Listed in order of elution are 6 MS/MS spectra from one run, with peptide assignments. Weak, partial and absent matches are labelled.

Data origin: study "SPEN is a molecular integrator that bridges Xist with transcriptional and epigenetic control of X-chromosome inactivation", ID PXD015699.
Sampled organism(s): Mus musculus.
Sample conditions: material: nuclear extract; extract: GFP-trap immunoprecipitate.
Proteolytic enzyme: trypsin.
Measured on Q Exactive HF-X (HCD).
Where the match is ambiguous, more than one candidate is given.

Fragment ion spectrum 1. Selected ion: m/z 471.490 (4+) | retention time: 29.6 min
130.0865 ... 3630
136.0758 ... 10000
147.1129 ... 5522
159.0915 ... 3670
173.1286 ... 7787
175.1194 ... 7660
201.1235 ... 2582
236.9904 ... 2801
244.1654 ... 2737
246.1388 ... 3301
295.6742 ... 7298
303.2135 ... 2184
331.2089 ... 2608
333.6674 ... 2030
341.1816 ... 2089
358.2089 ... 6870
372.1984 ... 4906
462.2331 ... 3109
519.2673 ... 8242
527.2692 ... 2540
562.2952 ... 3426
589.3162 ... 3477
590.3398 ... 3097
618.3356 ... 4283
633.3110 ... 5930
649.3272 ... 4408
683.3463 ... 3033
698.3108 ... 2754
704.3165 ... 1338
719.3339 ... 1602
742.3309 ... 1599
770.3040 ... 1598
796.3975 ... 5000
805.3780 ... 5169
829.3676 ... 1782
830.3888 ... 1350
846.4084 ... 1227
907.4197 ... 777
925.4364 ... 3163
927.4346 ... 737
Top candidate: TNRFVPDKEFSGSDRK [near certain]
Calculated mass: 1881.9333 Da; From protein: SNW domain-containing protein 1 (Snw1, Q9CSN1); Observed mass: 1881.931 Da; Residues whose order the peaks leave open: T1-R3, P6-D7, G12-D14
Matched peaks: 130.0865 is y1-NH3; 147.1129 is y1; 303.2135 is y2; 341.1816 is internal PDK; 372.1984 is b3; 519.2673 is b4; 527.2692 is y9++; 562.2952 is y5; 590.3398 is a5; 618.3356 is b5; 633.3110 is y11++; 649.3272 is y6; 796.3975 is y7; 907.4197 is y8-H2O; 925.4364 is y8

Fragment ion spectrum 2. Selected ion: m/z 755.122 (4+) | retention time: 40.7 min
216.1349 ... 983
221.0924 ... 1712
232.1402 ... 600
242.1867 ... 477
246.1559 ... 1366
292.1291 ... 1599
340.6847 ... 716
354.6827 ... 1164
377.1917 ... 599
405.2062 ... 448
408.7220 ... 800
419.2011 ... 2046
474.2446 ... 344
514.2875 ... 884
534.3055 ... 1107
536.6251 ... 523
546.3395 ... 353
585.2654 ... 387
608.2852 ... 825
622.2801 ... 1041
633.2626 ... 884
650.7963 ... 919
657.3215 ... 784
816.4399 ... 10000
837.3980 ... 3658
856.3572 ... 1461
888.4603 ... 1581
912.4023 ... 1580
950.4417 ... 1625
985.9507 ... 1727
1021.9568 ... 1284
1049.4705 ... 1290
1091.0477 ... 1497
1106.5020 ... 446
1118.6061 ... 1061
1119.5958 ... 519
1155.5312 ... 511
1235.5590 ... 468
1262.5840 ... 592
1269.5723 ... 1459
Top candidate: RYGPPHEPDGHGLAESAQSSKPSNVMLR [very likely]
Calculated mass: 3016.4574 Da; From protein: Transcription factor 20 (Tcf20, Q9EPQ8); Observed mass: 3016.459 Da; Residues whose order the peaks leave open: R1-G3, P5-H6, P8-D9, L13-Q18, S19-K21, P22-R28
Matched peaks: 216.1349 is internal SK; 221.0924 is internal YG; 354.6827 is b6++; 377.1917 is b3; 408.7220 is y7++; 419.2011 is b7++; 474.2446 is b4; 622.2801 is b11++; 633.2626 is internal PHEPDG; 650.7963 is b12++; 816.4399 is y7; 837.3980 is b7; 950.4417 is b18++; 1049.4705 is b9; 1091.0477 is y21++; 1106.5020 is b10; 1118.6061 is y10

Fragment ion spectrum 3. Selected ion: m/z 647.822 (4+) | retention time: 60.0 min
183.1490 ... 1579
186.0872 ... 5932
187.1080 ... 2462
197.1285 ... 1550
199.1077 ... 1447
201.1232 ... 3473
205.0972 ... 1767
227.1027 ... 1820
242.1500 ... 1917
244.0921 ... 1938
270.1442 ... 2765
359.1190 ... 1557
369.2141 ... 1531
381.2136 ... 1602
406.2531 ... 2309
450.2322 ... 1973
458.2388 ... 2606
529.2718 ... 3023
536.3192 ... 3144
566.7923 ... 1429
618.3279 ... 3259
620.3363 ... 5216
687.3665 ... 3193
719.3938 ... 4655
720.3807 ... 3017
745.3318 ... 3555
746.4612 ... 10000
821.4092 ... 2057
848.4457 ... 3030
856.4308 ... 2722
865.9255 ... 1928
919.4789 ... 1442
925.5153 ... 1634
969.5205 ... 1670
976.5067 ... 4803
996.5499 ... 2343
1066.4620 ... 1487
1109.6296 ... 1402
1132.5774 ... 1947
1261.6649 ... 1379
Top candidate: LSSVNEDLDNQLQYLHTPDMKK [very likely]
Calculated mass: 2587.2588 Da; From protein: Structural maintenance of chromosomes flexible hinge domain-containing protein 1 (Smchd1, Q6P5D8); Observed mass: 2587.259 Da; Residues whose order the peaks leave open: L1-S2, S3-D7, D9-Q11, L12-Q13, H16-T17, P18-D19, M20-K22
Matched peaks: 201.1232 is b2; 270.1442 is b3-H2O; 359.1190 is internal NED; 369.2141 is b4-H2O; 406.2531 is y3; 566.7923 is y9++; 618.3279 is y5; 687.3665 is y11++; 745.3318 is b7; 856.4308 is y7; 865.9255 is y14++; 969.5205 is y8; 1132.5774 is y9
Another precursor seems to contribute: FGLGAEVGISTSR, 2+, precursor 647.34. Ions: 205.0972 is b2; 450.2322 is y4; 620.3363 is y6; 848.4457 is y8; 919.4789 is y9; 976.5067 is y10

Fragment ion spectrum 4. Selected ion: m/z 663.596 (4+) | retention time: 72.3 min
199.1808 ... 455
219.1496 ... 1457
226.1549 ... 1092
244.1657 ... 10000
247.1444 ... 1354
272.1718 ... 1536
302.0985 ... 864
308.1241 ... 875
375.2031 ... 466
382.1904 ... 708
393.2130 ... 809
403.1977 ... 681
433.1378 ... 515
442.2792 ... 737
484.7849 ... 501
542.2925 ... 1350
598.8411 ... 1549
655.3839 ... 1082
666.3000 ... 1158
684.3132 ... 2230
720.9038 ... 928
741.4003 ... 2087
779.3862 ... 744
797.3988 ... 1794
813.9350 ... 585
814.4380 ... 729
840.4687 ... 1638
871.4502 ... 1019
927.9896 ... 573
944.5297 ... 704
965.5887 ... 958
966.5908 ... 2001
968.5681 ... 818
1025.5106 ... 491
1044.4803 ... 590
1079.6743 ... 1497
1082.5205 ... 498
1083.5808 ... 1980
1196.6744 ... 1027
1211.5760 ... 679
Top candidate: MHLSNTLLDGEMIIDKVNGQAVPR [near certain]
Calculated mass: 2650.3571 Da; From protein: mRNA-capping enzyme (Rngtt, O55236); Observed mass: 2650.355 Da; Residues whose order the peaks leave open: M1-L3, S4-T6, N18-Q20, A21-V22, P23-R24
Matched peaks: 272.1718 is y2; 302.0985 is internal DGE; 382.1904 is b3; 433.1378 is internal DGEM; 442.2792 is y4; 484.7849 is y9++; 598.8411 is y11++; 655.3839 is y12++; 666.3000 is b6-H2O; 684.3132 is b6; 720.9038 is y13++; 741.4003 is y7; 779.3862 is b7-H2O; 797.3988 is b7; 813.9350 is y15++; 814.4380 is y15++ isotope; 840.4687 is y8; 871.4502 is y16++; 927.9896 is y17++; 968.5681 is y9; 1025.5106 is b9; 1082.5205 is b10; 1083.5808 is y10; 1196.6744 is y11; 1211.5760 is b11

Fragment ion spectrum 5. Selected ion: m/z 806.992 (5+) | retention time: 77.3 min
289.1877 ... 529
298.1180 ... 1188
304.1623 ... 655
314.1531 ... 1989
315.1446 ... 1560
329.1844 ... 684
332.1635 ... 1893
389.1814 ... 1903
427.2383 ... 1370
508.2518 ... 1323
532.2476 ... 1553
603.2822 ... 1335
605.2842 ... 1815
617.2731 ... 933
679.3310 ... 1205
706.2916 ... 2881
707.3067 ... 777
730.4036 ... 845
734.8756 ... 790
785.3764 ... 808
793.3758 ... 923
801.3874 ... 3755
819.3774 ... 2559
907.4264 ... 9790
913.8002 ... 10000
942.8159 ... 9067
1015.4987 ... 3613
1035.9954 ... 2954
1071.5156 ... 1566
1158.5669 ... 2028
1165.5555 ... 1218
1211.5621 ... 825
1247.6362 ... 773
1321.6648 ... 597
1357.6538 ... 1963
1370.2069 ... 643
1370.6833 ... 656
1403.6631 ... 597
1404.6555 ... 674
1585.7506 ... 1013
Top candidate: LMWQSSSVVFHTGAGISTASGIPDFRGPHGVWTMEER [toss-up]
Observed mass: 4029.924 Da
Matched peaks: 304.1623 is y2; 329.1844 is internal AGIS; 605.2842 is y15+++; 801.3874 is y13++; 907.4264 is y15++; 1015.4987 is b20-H2O++; 1035.9954 is y18++; 1071.5156 is y19++

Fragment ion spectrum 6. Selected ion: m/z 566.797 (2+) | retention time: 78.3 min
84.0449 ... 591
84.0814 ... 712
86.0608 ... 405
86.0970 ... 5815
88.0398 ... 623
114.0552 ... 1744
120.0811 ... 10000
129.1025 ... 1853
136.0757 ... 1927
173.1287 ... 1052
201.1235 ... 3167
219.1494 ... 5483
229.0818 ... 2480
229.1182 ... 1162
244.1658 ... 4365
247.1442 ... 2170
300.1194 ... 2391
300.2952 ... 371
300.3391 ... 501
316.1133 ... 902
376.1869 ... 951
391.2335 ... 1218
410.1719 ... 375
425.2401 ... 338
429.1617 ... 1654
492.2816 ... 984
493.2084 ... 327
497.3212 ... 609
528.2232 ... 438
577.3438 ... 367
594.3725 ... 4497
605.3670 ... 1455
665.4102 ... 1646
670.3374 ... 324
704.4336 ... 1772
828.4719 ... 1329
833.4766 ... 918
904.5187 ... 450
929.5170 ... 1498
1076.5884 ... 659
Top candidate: [Acetyl]-ADAEVITFPK [near certain]
Calculated mass: 1131.5812 Da; From protein: H/ACA ribonucleoprotein complex subunit DKC1 (Dkc1, Q9ESX5); Observed mass: 1131.579 Da; Residues whose order the peaks leave open: P9-K10
Matched peaks: 84.0449 is imm(E-H2O); 84.0814 is imm(K-NH3); 86.0608 is a1; 86.0970 is imm(L/I); 88.0398 is imm(D); 114.0552 is b1; 120.0811 is imm(F); 129.1025 is y1-H2O; 201.1235 is internal EV-CO; 229.0818 is b2; 229.1182 is internal EV; 244.1658 is y2; 300.1194 is b3; 316.1133 is internal DAE; 391.2335 is y3; 429.1617 is b4; 492.2816 is y4; 605.3670 is y5; 704.4336 is y6; 833.4766 is y7; 904.5187 is y8
Another precursor seems to contribute: VFLDFFTYAPPKPR, 3+, precursor 566.64. Ions: 247.1442 is b2; 497.3212 is y4; 594.3725 is y5; 665.4102 is y6; 828.4719 is y7; 929.5170 is y8; 1076.5884 is y9